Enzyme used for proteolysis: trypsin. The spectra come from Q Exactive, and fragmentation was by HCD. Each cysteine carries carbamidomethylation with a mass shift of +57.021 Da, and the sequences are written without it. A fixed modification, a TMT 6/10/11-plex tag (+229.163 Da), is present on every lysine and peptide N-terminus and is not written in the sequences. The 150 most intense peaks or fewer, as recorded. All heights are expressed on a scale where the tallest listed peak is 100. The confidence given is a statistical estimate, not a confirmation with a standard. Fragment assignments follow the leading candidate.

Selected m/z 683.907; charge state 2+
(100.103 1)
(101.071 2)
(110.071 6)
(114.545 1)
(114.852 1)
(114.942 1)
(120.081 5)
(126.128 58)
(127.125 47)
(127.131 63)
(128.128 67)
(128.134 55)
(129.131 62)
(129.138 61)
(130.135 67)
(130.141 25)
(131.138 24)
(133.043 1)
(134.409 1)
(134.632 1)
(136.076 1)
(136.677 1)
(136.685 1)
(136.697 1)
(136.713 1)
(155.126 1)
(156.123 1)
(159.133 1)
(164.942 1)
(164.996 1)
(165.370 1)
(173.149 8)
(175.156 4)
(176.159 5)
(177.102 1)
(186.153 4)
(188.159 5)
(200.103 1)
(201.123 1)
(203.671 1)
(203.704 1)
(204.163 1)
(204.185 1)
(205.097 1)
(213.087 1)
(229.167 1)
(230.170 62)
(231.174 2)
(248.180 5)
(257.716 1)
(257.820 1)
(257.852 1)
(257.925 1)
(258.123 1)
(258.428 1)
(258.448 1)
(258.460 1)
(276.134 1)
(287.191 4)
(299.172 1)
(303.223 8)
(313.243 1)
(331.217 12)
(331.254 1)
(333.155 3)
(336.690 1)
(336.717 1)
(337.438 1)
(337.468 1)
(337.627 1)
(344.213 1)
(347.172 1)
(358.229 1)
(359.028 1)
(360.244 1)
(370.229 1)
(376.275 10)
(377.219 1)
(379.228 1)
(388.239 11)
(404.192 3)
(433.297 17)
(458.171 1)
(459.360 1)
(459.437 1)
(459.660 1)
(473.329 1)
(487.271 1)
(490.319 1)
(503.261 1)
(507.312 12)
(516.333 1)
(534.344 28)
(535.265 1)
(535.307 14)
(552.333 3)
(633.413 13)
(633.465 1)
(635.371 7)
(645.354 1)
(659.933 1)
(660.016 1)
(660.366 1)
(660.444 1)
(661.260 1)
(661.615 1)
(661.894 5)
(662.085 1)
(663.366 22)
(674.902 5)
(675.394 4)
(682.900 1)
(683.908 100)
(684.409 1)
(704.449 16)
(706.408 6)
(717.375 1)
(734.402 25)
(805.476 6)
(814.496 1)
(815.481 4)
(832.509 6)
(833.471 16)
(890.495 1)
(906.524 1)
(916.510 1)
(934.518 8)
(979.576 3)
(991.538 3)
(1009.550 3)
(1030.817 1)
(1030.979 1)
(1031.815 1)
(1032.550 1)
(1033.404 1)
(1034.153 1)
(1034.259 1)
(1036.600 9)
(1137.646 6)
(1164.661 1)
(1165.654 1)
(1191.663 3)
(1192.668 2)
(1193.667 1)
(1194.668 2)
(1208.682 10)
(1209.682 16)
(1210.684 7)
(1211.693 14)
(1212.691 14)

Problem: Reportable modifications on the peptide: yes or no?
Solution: No, none.

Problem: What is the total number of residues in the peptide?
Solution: Length: 9 residues.

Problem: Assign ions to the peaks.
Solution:
376.28 y1 +K
433.30 y2 +G
534.34 y3 +T
633.41 y4 +V
704.45 y5 +A
832.51 y6 +Q
979.58 y7 +F
1036.60 y8 +G
331.22 b1 +T
388.24 b2 +G
535.31 b3 +F
663.37 b4 +Q
734.40 b5 +A
833.47 b6 +V
934.52 b7 +T
991.54 b8 +G
516.33 y3-H2O
344.21 y5-NH3++
814.50 y6-H2O
815.48 y6-NH3
370.23 b2-H2O
645.35 b4-H2O
717.38 b5-NH3
916.51 b7-H2O
303.22 a1
360.24 a2
507.31 a3
635.37 a4
706.41 a5
805.48 a6
906.52 a7
674.90 p-H2O++
675.39 p-NH3++
683.91 p++
177.10 internal-GF-CO
200.10 internal-QA
201.12 internal-VT
205.10 internal-GF
276.13 internal-FQ
299.17 internal-QAV
333.16 internal-GFQ
347.17 internal-FQA
404.19 internal-GFQA
101.07 Imm-Q
120.08 Imm-F
230.17 whole tag
126.13 reporter
127.13 reporter
127.13 reporter
128.13 reporter
128.13 reporter
129.13 reporter
129.14 reporter
130.14 reporter
130.14 reporter
131.14 reporter
231.17 whole tag isotope
684.41 p++ isotope

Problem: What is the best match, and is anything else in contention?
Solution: TGFQAVTGK
Confidence in the match: 99%
Alternatives: none found

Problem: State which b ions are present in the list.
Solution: b1, b2, b3, b4, b5, b6, b7 and b8.

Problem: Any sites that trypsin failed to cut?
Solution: No, none.

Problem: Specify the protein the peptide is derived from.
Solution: Eukaryotic translation initiation factor 2 subunit 2 (Eif2s2, Q99L45), residues 314 to 322.